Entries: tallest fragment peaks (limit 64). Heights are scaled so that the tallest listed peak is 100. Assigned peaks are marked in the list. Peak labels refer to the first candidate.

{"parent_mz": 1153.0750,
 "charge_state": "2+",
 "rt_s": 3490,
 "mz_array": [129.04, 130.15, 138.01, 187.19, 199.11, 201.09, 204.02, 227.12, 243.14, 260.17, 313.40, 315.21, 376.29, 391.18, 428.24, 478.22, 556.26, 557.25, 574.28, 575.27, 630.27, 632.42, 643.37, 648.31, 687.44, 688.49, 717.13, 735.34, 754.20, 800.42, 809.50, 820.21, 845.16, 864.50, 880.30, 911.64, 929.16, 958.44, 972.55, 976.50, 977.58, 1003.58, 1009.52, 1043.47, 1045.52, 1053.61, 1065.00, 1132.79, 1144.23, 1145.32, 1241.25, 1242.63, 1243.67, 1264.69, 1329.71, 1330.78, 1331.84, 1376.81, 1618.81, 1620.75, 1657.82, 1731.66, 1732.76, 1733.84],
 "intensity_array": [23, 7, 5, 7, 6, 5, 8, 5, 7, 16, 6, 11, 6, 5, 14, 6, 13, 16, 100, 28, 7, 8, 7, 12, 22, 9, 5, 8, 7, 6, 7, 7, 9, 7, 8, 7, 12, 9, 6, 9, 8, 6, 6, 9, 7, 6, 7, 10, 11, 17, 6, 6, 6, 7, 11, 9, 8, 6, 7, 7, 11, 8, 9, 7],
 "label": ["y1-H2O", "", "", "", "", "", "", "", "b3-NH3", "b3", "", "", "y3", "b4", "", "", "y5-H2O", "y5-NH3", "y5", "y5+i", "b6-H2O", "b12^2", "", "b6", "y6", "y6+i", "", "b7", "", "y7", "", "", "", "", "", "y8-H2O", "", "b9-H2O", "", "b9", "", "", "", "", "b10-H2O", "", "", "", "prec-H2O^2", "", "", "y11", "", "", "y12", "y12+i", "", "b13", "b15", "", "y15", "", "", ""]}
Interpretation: MAGMKESQISAEIELLPTNDK
ID confidence: 99%
Alternative assignments: none found
Chemical formula: C97H165N25O35S2
Monoisotopic mass: 2304.1341 Da
Explained intensity: 57%
Backbone bonds with an ion: 12 of 20
Protein: AP-2 complex subunit mu (Ap2m1, P84091)
Protein positions: 358-378
Protein's organism: Mus musculus
Order taken from the database: M1-G3, K5-E6, Q8-I9, A11-E12, P17-T18, N19-K21

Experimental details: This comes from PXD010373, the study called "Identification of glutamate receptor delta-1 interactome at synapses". Species sampled: Mus musculus. The sample: strain: Swiss; material: brain synaptic membrane fraction; time: postnatal day 15; extract: immunoprecipitation, on-bead tryptic digest. Enzyme: trypsin. Acquired on Orbitrap Fusion Lumos with HCD. Fragment m/z values are accurate only to about 0.5.